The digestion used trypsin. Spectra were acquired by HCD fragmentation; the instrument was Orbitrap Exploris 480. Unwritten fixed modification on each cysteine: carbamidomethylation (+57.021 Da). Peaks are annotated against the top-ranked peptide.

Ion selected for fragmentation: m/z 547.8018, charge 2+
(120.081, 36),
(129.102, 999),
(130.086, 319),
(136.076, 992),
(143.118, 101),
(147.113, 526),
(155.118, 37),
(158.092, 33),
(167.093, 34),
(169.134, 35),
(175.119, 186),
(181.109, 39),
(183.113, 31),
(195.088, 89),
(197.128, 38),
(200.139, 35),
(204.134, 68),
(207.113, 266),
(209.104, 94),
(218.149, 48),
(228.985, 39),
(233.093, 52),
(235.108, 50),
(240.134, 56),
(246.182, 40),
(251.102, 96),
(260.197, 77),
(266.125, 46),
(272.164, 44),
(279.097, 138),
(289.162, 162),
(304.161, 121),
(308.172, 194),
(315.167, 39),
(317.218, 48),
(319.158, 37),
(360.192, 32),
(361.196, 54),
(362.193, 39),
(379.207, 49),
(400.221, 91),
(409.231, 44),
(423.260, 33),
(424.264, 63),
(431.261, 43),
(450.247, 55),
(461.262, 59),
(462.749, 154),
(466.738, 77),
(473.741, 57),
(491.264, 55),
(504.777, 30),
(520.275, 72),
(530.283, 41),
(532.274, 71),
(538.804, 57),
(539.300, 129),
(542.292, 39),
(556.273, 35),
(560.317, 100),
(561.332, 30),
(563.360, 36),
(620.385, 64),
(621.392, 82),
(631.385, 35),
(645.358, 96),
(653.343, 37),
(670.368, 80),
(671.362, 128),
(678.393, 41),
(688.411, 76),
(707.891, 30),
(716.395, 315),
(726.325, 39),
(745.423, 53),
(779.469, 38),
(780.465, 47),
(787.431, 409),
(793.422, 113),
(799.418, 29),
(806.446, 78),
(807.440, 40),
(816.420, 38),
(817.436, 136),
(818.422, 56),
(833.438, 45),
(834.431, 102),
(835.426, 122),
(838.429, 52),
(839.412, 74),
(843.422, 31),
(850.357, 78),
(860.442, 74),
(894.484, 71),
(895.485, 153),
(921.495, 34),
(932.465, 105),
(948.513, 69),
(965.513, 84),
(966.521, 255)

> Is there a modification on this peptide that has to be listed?
No, nothing to report.

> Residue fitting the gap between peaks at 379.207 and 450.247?
The gap equals 71.040 and corresponds to alanine (A), which has a residue mass of 71.037.

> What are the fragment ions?
143.118 a2 | 158.092 y1-NH3 | 175.119 y1 | 304.161 y2 | 308.172 b3 | 361.196 b4-H2O | 379.207 b4 | 450.247 b5 | 462.749 y8²⁺ | 491.264 y9²⁺ | 532.274 y4 | 645.358 y5 | 716.395 y6 | 787.431 y7

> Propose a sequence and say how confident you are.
{"LGHAALVEER": 0.99}

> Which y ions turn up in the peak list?
y1, y2, y4, y5, y6, y7, y8 and y9.

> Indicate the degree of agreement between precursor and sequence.
Compared with the calculated m/z (547.8013), the error amounts to +0.9 ppm.

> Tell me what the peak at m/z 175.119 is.
m/z 175.119 represents y1, namely the last residue (R), charge 1+.